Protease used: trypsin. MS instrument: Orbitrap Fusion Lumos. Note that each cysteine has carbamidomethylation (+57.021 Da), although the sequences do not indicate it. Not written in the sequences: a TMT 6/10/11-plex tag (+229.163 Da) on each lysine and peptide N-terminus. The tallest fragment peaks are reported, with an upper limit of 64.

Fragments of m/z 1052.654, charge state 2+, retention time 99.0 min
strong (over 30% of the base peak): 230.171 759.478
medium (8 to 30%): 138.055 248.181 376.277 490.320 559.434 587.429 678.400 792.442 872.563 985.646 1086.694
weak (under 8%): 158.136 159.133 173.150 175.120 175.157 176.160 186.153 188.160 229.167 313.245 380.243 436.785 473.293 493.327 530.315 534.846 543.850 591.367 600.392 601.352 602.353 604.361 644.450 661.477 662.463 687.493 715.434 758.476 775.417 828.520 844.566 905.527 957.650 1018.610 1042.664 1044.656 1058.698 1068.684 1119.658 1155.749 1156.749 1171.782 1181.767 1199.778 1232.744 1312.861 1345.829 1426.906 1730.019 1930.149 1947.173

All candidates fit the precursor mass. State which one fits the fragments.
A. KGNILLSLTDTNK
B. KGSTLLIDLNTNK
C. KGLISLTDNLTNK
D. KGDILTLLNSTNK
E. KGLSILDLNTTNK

The answer is D.

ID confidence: firm
Interpreted peaks: tag ion (230.171) | b3 (759.478) | y1 (376.277) | b1 (587.429) | b5 (985.646) | b4 (872.563) | y2 (490.320) | y4 (678.400) | b6 (1086.694) | a1 (559.434) | y5 (792.442) | y3 (591.367) | b6-H2O (1068.684) | y6 (905.527) | b7 (1199.778) | a7 (1171.782) | b9 (1426.906) | a5 (957.650) | b6²⁺ (543.850) | b8 (1312.861) | b6-H2O²⁺ (534.846) | a4 (844.566) | y7 (1018.610) | b7-H2O (1181.767) | y8 (1119.658) | b2 (644.450) | a6 (1058.698) | y9 (1232.744) | y2-NH3 (473.293) | y10 (1345.829) | b7²⁺ (600.392) | y5-NH3 (775.417)